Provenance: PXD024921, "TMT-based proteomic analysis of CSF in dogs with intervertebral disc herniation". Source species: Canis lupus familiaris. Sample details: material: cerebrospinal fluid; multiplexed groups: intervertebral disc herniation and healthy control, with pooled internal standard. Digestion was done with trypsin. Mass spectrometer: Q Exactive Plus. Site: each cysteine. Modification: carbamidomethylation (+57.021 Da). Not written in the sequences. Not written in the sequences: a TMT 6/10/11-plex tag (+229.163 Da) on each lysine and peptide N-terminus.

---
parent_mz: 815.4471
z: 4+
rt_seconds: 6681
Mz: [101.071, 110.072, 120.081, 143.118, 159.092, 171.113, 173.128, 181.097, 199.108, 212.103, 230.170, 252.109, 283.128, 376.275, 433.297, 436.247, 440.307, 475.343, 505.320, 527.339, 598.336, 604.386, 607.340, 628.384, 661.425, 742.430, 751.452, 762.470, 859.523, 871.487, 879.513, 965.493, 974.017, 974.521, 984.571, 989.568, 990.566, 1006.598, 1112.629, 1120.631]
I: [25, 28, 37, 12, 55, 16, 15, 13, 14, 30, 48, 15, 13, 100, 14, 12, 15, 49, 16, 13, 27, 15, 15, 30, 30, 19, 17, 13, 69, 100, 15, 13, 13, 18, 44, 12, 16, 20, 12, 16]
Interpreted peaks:
101.071,imm Q
110.072,imm H
120.081,imm F
143.118,internal GL-CO
159.092,imm W
171.113,internal GL
181.097,internal PT-H2O
199.108,internal PT
230.170,cleaved tag
252.109,internal HN
376.275,y(1)
440.307,b(2)
475.343,y(2)
527.339,b(3)
628.384,b(4)
661.425,y(3)
762.470,y(4)
859.523,y(5)
871.487,b(6)
974.017,y(14)²⁺
974.521,y(14)²⁺ 13C
984.571,b(7)
989.568,y(6)-NH3
1006.598,y(6)
1112.629,b(8)
1120.631,y(7)
Peptide call: PLSTWGLQTVEALTFQHNFPTWVK (99%)
Mods: only the fixed ones; Elemental formula: C149[13C]8H234N34[15N]2O39; Theoretical neutral mass: 3257.7643 Da; Error: -1.5 ppm; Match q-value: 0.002; Source protein: Angiotensinogen (AGT, A0A8C0NFU3); Residues: 400-423; Protein's organism: Canis lupus; Neutral mass: 3257.759 Da; Order taken from the database: P1-L2, W5-G6, T9-V10, E11-H17